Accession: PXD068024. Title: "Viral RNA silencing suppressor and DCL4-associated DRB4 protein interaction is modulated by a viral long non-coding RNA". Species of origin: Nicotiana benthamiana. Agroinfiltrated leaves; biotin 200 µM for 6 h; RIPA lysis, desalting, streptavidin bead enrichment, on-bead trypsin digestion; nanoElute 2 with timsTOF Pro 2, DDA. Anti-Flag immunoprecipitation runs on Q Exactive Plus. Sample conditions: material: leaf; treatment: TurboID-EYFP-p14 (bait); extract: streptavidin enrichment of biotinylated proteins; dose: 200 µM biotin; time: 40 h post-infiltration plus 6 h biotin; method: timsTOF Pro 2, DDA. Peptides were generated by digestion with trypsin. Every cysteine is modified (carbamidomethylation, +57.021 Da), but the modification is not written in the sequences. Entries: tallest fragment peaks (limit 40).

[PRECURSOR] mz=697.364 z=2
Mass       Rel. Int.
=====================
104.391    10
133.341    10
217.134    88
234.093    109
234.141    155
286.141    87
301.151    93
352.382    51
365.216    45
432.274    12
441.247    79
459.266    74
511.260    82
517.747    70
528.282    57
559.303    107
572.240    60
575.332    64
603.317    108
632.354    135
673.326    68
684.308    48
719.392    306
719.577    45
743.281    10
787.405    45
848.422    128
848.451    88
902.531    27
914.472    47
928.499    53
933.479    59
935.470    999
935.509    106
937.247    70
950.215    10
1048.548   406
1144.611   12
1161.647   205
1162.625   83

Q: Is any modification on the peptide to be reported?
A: None.

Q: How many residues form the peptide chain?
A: It has 13 residues.

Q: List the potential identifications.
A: TMLLSESGIDLSK
Confidence: 0.99
Not ruled out: -

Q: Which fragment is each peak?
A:
234.141	y2
575.332	y5
632.354	y6
719.392	y7
848.422	y8
935.470	y9
1048.548	y10
1161.647	y11
459.266	b4
1144.611	y11-NH3
441.247	b4-H2O
528.282	b5-H2O
914.472	b9-H2O
286.141	internal GID

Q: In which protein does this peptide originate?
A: Bifunctional aspartokinase/homoserine dehydrogenase, chloroplastic-like (LOC104226285, A0A1U7WD14, Nicotiana sylvestris), residues 604 to 616; number of other genes with the same peptide: 2.

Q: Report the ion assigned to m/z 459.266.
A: That peak, m/z 459.266, is b4: the first 4 residues (TMLL), charge 1+.

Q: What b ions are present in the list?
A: b4.